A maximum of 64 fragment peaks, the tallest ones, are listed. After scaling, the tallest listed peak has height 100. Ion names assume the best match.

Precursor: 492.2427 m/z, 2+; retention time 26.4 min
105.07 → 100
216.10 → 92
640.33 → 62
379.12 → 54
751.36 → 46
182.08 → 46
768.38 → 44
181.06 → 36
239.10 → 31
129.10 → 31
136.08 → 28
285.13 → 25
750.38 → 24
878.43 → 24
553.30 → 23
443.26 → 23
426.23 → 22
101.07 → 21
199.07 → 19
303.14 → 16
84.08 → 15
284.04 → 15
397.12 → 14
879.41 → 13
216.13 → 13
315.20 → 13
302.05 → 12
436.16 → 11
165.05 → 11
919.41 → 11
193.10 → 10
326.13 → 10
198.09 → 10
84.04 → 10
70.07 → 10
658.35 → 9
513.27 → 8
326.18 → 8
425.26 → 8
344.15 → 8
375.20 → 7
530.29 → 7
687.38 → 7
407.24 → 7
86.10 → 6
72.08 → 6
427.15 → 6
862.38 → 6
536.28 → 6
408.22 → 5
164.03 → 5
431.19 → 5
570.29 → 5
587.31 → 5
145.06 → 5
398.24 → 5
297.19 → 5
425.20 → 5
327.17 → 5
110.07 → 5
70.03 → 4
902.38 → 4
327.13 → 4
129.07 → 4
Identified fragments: 182.08 -> y1+, 239.10 -> y2+, 326.13 -> y3+, 425.20 -> y4+, 553.30 -> y5+, 640.33 -> y6+, 768.38 -> y7+, 216.10 -> b2+, 344.15 -> b3+, 658.35 -> b6+, 750.38 -> y7-H2O+, 751.36 -> y7-NH3+, 878.43 -> y8-H2O+, 879.41 -> y8-NH3+, 198.09 -> b2-H2O+, 199.07 -> b2-NH3+, 327.13 -> b3-NH3+, 145.06 -> int. SG, 216.13 -> int. SK, 297.19 -> int. SKV-H2O, 315.20 -> int. SKV, 443.26 -> int. QSKV, 72.08 -> imm V, 84.04 -> imm Q-NH3, 84.08 -> imm K-NH3, 101.07 -> imm Q, 136.08 -> imm Y
Candidate: SQQSKVSGY
How sure: 99%
Bond coverage: 7 of 8; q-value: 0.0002; Protein: EEIG family member 2 (EEIG2, Q5T8I3); Precursor neutral mass: 982.471 Da; Residues whose order the peaks leave open: S1-Q2

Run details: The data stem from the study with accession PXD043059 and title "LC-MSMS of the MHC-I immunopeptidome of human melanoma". Taxon: Homo sapiens. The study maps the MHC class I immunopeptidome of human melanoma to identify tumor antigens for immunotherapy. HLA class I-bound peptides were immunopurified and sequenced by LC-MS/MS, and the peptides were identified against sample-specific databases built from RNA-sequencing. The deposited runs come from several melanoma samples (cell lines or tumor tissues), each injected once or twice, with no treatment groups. The sample: extract: MHC class I immunoprecipitated peptides. Note that the peptides were measured with no protease digestion. Instrument for these spectra: orbitrap.